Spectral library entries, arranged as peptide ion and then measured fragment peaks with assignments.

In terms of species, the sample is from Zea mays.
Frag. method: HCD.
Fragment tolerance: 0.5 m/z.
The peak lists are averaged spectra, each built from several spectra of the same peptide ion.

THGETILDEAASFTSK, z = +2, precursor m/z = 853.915
129.3 | 29; 130.2 | 12; 133.4 | 7; 136.0 | 18; 147.1 | 13 (y1);
157.1 | 8; 159.1 | 10; 166.1 | 9; 167.1 | 16; 171.1 | 10;
175.1 | 17; 183.1 | 9; 185.2 | 11; 187.2 | 8; 195.1 | 37;
199.2 | 10; 201.1 | 12; 204.1 | 10; 211.2 | 11 (a2); 212.2 | 7;
215.2 | 8; 221.1 | 8 (b2-H2O); 222.1 | 13; 229.2 | 10; 234.2 | 17 (y2);
235.2 | 7; 239.1 | 100 (b2); 240.0 | 14; 296.1 | 14 (b3); 324.2 | 7;
335.2 | 18 (y3); 397.3 | 7 (a4); 425.3 | 19 (b4); 464.4 | 7 (y4-H2O); 472.3 | 8;
482.3 | 18 (y4); 483.3 | 10; 498.4 | 8 (a5); 508.2 | 12 (b5-H2O); 510.5 | 9;
512.4 | 8; 526.2 | 15 (b5); 534.4 | 10; 569.4 | 23 (y5); 570.3 | 11 (y5 isotope);
574.3 | 9; 597.4 | 9; 611.4 | 9 (a6); 612.3 | 8; 621.4 | 14 (b6-H2O);
622.5 | 8; 639.4 | 18 (b6); 640.4 | 18 (y6); 641.4 | 8 (y6 isotope); 645.5 | 9;
661.3 | 7; 678.0 | 9; 698.5 | 8; 699.4 | 8; 711.5 | 15 (y7);
752.5 | 10 (b7); 753.5 | 8; 777.7 | 8; 785.6 | 10; 794.6 | 11;
795.6 | 9; 803.7 | 24 (y15++); 809.2 | 8; 813.6 | 7; 814.8 | 19;
818.6 | 9; 827.7 | 29; 828.6 | 11; 836.4 | 8; 840.6 | 15 (y8);
841.5 | 10 (y8 isotope); 845.2 | 20 (precursor-H2O++); 867.5 | 11 (b8); 868.5 | 9; 871.5 | 7;
899.6 | 7; 955.5 | 25 (y9); 956.6 | 14 (y9 isotope); 957.7 | 11; 996.5 | 9 (b9);
998.5 | 9; 1067.6 | 8 (b10); 1068.6 | 23 (y10); 1069.6 | 19 (y10 isotope); 1138.6 | 9 (b11);
1181.7 | 14 (y11); 1182.7 | 9 (y11 isotope); 1183.6 | 7; 1231.7 | 7; 1282.7 | 14 (y12);
1283.7 | 11 (y12 isotope); 1412.8 | 8; 1468.8 | 53 (y14); 1469.9 | 39 (y14 isotope); 1470.8 | 13
Assignment confidence: 99%

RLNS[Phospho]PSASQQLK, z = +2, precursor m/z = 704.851
130.1 | 7 (y1-NH3); 175.1 | 2; 198.2 | 1; 242.2 | 5; 260.2 | 14 (y2);
287.2 | 2; 344.2 | 3; 356.2 | 1 (a3); 370.3 | 4 (y3-H2O); 371.2 | 7 (y3-NH3);
398.2 | 3; 454.3 | 7; 471.2 | 4; 516.4 | 2 (y4); 575.3 | 3;
599.3 | 3; 603.4 | 5 (y5); 638.4 | 3; 656.1 | 100 (precursor-H3PO4++); 665.0 | 24;
680.4 | 2; 708.4 | 7 (b7-H3PO4); 717.4 | 4 (b6-H2O); 761.5 | 2 (y7); 777.4 | 2;
788.4 | 6 (b7-H2O); 795.5 | 5 (b8-H3PO4); 796.4 | 2 (b8-H3PO4 isotope); 806.4 | 5 (b7); 812.5 | 1;
858.6 | 20 (y8); 859.5 | 6 (y8 isotope); 875.5 | 4 (b8-H2O); 893.5 | 2 (b8); 895.5 | 3;
905.6 | 2; 923.5 | 9 (b9-H3PO4); 924.5 | 3 (b9-H3PO4 isotope); 927.5 | 2 (y9-H3PO4); 1003.5 | 3 (b9-H2O);
1021.5 | 6 (b9); 1023.6 | 4; 1024.7 | 3; 1034.6 | 2; 1041.6 | 2 (y10-H3PO4);
1051.6 | 13 (b10-H3PO4); 1052.5 | 3 (b10-H3PO4 isotope); 1069.6 | 2; 1136.7 | 4; 1149.6 | 7 (b10);
1150.5 | 3 (b10 isotope); 1164.7 | 5 (b11-H3PO4); 1165.8 | 3 (b11-H3PO4 isotope); 1182.7 | 4; 1183.7 | 1;
1262.7 | 4 (b11)
Assignment confidence: 90%
Other candidates: RLNSPS[Phospho]ASQQLK (5%)

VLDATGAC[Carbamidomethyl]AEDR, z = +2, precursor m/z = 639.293
129.3 | 14; 130.2 | 4; 133.9 | 4; 136.0 | 7; 147.2 | 7;
155.2 | 4; 158.1 | 4; 159.2 | 7; 169.1 | 3; 171.2 | 3;
173.2 | 3; 175.1 | 33 (y1); 176.1 | 4; 183.2 | 3; 185.2 | 74 (a2);
186.2 | 6; 187.2 | 7; 201.2 | 7; 211.1 | 3; 212.1 | 4;
213.2 | 30 (b2); 214.3 | 4; 229.2 | 10; 230.2 | 5; 239.3 | 4;
240.1 | 4; 241.3 | 4; 242.2 | 4; 270.1 | 7; 273.2 | 4 (y2-NH3);
283.2 | 3; 286.2 | 4; 288.2 | 6; 290.2 | 16 (y2); 300.2 | 6 (a3);
301.3 | 3; 310.2 | 4 (b3-H2O); 312.2 | 9; 318.2 | 4; 327.2 | 5;
328.3 | 30 (b3); 329.2 | 5; 355.2 | 4; 369.3 | 6; 371.3 | 5 (a4);
383.3 | 6; 387.4 | 3; 399.3 | 4 (b4); 411.4 | 4; 419.3 | 6 (y3);
431.4 | 5; 440.4 | 5; 455.2 | 4; 466.5 | 3; 471.6 | 4;
482.3 | 3 (b5-H2O); 483.2 | 3; 490.3 | 12 (y4); 495.3 | 3; 497.5 | 3;
515.4 | 4; 524.4 | 7; 529.4 | 4 (a6); 559.9 | 5; 571.6 | 4;
575.7 | 5; 576.6 | 4; 581.0 | 4; 582.4 | 4; 595.4 | 3;
596.4 | 6; 603.4 | 5; 621.5 | 9; 622.5 | 3; 633.4 | 4;
650.3 | 23 (y5); 651.4 | 8 (y5 isotope); 687.6 | 4; 718.6 | 3; 721.4 | 23 (y6);
722.5 | 5 (y6 isotope); 743.7 | 3; 750.7 | 7; 761.5 | 3; 778.4 | 83 (y7);
779.5 | 21 (y7 isotope); 832.0 | 6; 835.2 | 3; 861.5 | 4 (y8-H2O); 879.5 | 64 (y8);
880.5 | 16 (y8 isotope); 932.5 | 5 (y9-H2O); 950.5 | 42 (y9); 951.5 | 14 (y9 isotope); 1019.6 | 4;
1047.4 | 14 (y10-H2O); 1048.5 | 7; 1065.5 | 100 (y10); 1066.5 | 37 (y10 isotope); 1178.6 | 6 (y11)
Assignment confidence: 99%

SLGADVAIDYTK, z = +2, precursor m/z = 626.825
120.2 | 3; 128.2 | 4; 129.1 | 9 (y1-H2O); 130.2 | 3; 133.0 | 2;
136.1 | 5 (imm Y); 147.1 | 7 (y1); 159.1 | 2; 171.2 | 3; 173.1 | 100 (a2);
174.0 | 7; 187.1 | 4; 199.2 | 3; 201.0 | 19 (b2); 202.1 | 2;
215.1 | 3; 218.0 | 2; 227.0 | 2; 230.1 | 2; 240.1 | 3 (b3-H2O);
241.1 | 2; 242.2 | 2; 244.0 | 9; 245.1 | 2; 248.1 | 8 (y2);
249.1 | 4; 258.0 | 18 (b3); 259.1 | 3; 265.0 | 2; 267.1 | 6;
268.0 | 2; 276.1 | 2; 286.1 | 7; 300.2 | 5; 301.1 | 3;
311.1 | 2 (b4-H2O); 312.2 | 3; 315.2 | 5; 338.2 | 4; 339.1 | 2;
343.1 | 5; 357.1 | 4; 360.1 | 4; 361.0 | 3; 362.1 | 2;
380.1 | 3; 386.1 | 3; 389.1 | 7; 399.2 | 2; 407.2 | 4;
408.2 | 3; 409.1 | 2; 410.3 | 2; 411.2 | 13 (y3); 412.2 | 2 (y3 isotope);
414.1 | 5; 425.1 | 2; 426.1 | 4 (b5-H2O); 428.2 | 2; 444.1 | 2 (b5);
475.3 | 3; 478.2 | 2; 479.2 | 2; 480.0 | 2; 488.2 | 2;
489.3 | 2; 493.2 | 2; 496.2 | 2; 497.1 | 3; 506.2 | 7;
507.2 | 4; 508.3 | 3; 509.2 | 2; 515.3 | 2 (a6); 524.2 | 5;
525.2 | 3; 526.2 | 13 (y4); 527.2 | 5 (y4 isotope); 564.3 | 2; 589.3 | 2;
590.4 | 2; 621.2 | 2; 639.3 | 9 (y5); 640.3 | 2 (y5 isotope); 642.3 | 4;
710.3 | 17 (y6); 711.3 | 5 (y6 isotope); 749.1 | 3; 750.4 | 3; 805.3 | 2;
809.4 | 9 (y7); 810.4 | 5 (y7 isotope); 906.4 | 2 (y8-H2O); 924.4 | 12 (y8); 925.3 | 6 (y8 isotope);
995.5 | 6 (y9); 996.4 | 3 (y9 isotope); 1034.4 | 2; 1052.4 | 39 (y10); 1053.5 | 19 (y10 isotope)
Assignment confidence: 99%